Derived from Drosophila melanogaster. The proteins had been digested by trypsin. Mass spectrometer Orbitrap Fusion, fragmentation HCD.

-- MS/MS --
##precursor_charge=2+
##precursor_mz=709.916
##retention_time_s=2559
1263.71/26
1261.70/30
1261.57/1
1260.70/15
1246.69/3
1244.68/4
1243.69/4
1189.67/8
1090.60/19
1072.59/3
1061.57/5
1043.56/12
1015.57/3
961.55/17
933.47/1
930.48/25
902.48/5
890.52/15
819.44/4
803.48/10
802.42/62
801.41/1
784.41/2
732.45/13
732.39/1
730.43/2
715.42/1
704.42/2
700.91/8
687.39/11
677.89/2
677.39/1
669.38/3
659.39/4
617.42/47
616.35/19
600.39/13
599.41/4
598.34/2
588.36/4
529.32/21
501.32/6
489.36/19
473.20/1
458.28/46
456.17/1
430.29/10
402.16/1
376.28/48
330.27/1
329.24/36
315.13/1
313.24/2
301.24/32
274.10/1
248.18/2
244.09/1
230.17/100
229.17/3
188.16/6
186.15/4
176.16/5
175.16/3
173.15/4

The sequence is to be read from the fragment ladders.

Precursor neutral mass is 1417.817 Da (m/z 709.916, charge state 2+).

y ladder from the C-terminus, baseline water + proton = 19.018:
y1 376.28: +357.26 = K(+229.16)
y2 489.36: +113.08 = L/I
y3 617.42: +128.06 = Q
y4 732.45: +115.03 = D
y5 803.48: +71.03 = A
y6 890.52: +87.04 = S
y7 961.55: +71.03 = A
y8 1090.60: +129.05 = E
From the last y ion to the whole peptide (MH+): 328.22 = V with the terminal +229.16

Starting from a proton (1.007), the b series reads from the N-terminus:
b1 329.24: +328.23 = V with the terminal +229.16
b2 458.28: +129.04 = E
b3 529.32: +71.04 = A
b4 616.35: +87.03 = S
b5 687.39: +71.04 = A
b6 802.42: +115.03 = D
b7 930.48: +128.06 = Q
b8 1043.56: +113.08 = L/I
(MH+ - H2O) less the final b ion: 357.25 = K(+229.16)

(tmt)-VEASADQLK(tmt), calculated mass 1417.818 Da, is the peptide that was matched. Note that the steps do not separate L from I.

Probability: 99%
Peak assignments:
y1+	376.28
y2+	489.36
y3+	617.42
y4+	732.45
y5+	803.48
y6+	890.52
y7+	961.55
y8+	1090.60
b1+	329.24
b2+	458.28
b3+	529.32
b4+	616.35
b5+	687.39
b6+	802.42
b7+	930.48
b8+	1043.56
y3-H2O+	599.41
y3-NH3+	600.39
y4-NH3+	715.42
y8-H2O+	1072.59
b4-H2O+	598.34
b5-H2O+	669.38
b6-H2O+	784.41
a1+	301.24
a2+	430.29
a3+	501.32
a4+	588.36
a5+	659.39
a7+	902.48
a8+	1015.57
precursor-H2O++	700.91
int. DQ	244.09
int. SAD	274.10
int. ADQ	315.13
int. SADQ	402.16
tag ion	230.17